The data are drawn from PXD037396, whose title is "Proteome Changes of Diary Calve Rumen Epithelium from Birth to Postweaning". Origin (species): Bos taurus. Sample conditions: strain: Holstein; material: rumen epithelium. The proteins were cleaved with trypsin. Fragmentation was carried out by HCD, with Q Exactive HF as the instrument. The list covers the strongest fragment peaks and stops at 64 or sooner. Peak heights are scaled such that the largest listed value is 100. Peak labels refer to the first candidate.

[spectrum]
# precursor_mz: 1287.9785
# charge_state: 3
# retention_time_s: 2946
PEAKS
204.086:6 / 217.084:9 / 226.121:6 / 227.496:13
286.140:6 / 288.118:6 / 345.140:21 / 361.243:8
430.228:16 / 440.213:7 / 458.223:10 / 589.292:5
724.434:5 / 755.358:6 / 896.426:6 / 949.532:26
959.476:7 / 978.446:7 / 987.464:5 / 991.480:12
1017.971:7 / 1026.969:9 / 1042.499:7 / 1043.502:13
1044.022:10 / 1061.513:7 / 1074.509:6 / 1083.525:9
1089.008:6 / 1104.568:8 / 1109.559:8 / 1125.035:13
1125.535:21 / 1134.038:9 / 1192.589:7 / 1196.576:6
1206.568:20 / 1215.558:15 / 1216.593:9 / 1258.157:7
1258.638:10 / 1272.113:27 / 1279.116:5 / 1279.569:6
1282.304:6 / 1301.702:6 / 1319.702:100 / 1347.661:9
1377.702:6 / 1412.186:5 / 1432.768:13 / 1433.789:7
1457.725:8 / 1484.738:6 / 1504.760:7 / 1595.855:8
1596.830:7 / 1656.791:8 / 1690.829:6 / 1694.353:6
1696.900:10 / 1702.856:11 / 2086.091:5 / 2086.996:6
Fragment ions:
mz,ion
361.243,y3
724.434,y6
949.532,y9
1109.559,y10
1319.702,y12
1432.768,y13
1595.855,y14
1696.900,y15
1258.157,y23++
1504.760,y27++
1702.856,y31++
217.084,b2
288.118,b3
345.140,b4
458.223,b5
755.358,b8
991.480,b10
1104.568,b11
1347.661,b13
1484.738,b14
1656.791,b16
1026.969,b20++
1083.525,b21++
1134.038,b22++
1215.558,b23++
1272.113,b24++
1301.702,y12-H2O
1694.353,y31-NH3++
440.213,b5-H2O
1017.971,b20-H2O++
1074.509,b21-H2O++
1125.035,b22-H2O++
1125.535,b22-NH3++
1206.568,b23-H2O++
430.228,a5
1282.304,p-NH3+++
226.121,int(PGA)
Suggested sequence: SEAGLPAEVHIQDHGDGTHTITYIPLC[+57.0215]PGAYTVTIK
Estimated probability: 99%
Competing matches: none close
Modifications: carbamidomethylation on C27 | Formula: C171H265N45O55S | Monoisotopic mass: 3860.9043 Da | Matched intensity: 71% | Backbone bonds with an ion: 20 of 35 | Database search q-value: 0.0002 | Species: Bos taurus